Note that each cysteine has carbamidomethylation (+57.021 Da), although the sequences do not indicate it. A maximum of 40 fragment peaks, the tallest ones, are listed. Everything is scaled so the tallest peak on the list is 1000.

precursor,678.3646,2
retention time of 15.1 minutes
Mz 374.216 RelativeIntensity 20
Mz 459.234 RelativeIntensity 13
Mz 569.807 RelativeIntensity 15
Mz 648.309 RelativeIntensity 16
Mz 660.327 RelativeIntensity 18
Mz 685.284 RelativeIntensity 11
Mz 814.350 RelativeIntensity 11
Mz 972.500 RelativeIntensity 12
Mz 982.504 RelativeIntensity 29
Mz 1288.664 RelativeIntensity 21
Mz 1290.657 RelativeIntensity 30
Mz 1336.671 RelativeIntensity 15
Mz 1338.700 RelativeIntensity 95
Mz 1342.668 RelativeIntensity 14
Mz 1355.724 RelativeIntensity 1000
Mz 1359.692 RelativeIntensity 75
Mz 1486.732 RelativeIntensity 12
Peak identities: y3 (374.216) | y9 (972.500) | b9 (982.504) | prec (1355.724)
Sequence: NLRPMLAADAQR, about even, 60%

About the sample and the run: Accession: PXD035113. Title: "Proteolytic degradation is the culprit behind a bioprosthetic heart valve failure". The sample was taken from Homo sapiens. Peptides were generated by digestion with trypsin. Instrument | maXis.